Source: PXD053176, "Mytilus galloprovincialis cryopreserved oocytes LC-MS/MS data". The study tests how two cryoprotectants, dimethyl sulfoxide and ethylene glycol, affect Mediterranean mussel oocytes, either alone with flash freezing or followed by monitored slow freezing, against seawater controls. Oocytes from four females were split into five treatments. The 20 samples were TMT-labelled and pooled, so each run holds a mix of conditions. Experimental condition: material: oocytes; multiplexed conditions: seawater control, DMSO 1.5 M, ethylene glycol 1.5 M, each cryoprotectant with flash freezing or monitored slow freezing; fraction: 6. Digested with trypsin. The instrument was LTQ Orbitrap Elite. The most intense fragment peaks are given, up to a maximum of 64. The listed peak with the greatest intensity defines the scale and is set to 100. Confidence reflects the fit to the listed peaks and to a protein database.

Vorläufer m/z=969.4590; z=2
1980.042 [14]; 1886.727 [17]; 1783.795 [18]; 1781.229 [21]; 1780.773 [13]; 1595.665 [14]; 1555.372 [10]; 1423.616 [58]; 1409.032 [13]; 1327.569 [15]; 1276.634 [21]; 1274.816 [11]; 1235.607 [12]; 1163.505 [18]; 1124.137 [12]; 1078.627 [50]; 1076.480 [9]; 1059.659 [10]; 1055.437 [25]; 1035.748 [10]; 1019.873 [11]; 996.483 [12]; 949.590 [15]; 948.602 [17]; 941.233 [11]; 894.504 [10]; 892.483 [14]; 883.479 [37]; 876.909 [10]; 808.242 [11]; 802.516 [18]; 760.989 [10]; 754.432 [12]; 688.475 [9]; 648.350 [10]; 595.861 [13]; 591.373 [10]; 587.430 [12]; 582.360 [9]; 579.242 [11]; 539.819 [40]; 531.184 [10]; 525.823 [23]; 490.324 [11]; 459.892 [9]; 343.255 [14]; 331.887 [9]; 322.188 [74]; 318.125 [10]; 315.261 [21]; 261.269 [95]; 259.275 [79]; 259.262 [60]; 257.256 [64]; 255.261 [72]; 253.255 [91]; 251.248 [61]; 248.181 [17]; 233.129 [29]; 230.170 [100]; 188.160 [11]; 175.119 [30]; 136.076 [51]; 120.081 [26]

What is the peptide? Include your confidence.
- [TMT6plex]-IFTYEFMNEQAC[Carbamidomethyl]R 0.99

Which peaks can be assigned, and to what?
whole tag 230.170
imm. Y 136.076
b5 883.479
y1 175.119
imm. F 120.081
y8 1055.437
a1 315.261
b1 343.255
y12 1595.665
b4 754.432
b2 490.324
y2-NH3 318.125
b3 591.373